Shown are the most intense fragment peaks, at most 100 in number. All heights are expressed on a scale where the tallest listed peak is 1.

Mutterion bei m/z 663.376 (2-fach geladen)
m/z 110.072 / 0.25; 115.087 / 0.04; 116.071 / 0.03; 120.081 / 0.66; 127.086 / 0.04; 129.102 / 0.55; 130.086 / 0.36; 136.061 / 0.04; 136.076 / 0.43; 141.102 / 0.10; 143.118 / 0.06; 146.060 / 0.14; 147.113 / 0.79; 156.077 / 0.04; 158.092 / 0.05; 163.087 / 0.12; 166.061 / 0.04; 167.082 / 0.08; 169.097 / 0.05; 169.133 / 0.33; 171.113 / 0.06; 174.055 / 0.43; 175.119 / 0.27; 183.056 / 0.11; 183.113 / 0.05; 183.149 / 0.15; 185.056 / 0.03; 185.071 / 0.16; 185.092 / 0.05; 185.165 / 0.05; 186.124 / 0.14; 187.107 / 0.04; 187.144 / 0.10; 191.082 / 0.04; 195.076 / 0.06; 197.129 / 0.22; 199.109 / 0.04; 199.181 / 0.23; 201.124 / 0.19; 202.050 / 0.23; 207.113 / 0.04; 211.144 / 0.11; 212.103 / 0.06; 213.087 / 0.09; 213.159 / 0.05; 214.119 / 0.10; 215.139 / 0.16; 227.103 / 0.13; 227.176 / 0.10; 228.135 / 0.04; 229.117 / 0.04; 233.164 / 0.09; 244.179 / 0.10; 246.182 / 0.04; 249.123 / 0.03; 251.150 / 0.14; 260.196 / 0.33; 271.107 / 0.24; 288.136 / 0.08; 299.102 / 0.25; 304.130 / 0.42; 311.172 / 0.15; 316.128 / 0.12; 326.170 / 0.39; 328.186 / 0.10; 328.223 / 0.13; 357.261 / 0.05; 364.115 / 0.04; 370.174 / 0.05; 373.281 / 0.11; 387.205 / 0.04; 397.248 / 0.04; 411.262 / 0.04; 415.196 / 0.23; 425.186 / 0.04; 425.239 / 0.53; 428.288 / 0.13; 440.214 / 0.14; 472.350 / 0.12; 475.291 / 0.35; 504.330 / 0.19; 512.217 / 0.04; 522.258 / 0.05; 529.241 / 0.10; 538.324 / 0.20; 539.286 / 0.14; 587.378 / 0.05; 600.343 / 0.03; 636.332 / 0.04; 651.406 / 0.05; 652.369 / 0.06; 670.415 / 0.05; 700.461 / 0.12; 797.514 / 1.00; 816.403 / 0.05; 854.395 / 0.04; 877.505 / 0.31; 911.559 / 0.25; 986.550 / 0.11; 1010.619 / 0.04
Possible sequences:
1. W[Dioxidation]PVNPLDVIIK: 0.90
PTMs: dioxidation on W1; Matched intensity: 40%; Observed mass: 1324.737 Da
Annotation:
  797.514 y7
  147.113 y1
  129.102 y1-H2O
  425.239 int. PLDV
  326.170 int. PLD
  130.086 y1-NH3
  260.196 y2
  911.559 y8
  415.196 b3
  538.324 int. PLDVI
  311.172 int. PVN
  440.214 int. NPLD
  700.461 y6
  316.128 b2
  472.350 y4
  373.281 y3
  328.186 int. LDV
  529.241 b4
  288.136 a2
  651.406 int. PLDVII
  587.378 y5
  1010.619 y9
  191.082 a1
  387.205 a3
  512.217 b4-NH3
  636.332 int. PVNPLD
  854.395 b7

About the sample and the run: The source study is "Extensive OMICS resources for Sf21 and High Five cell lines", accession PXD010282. Species listed for the study: Spodoptera frugiperda and Trichoplusia ni. Sample conditions: strain: Sf21; material: cells; extract: tryptic peptides, high pH reversed-phase prefractionated; method: MaxQuant Andromeda peak list, HCD FTMS. The protease here was trypsin. The peak lists were processed by MaxQuant, which moves fragments of known charge to their 1+ m/z.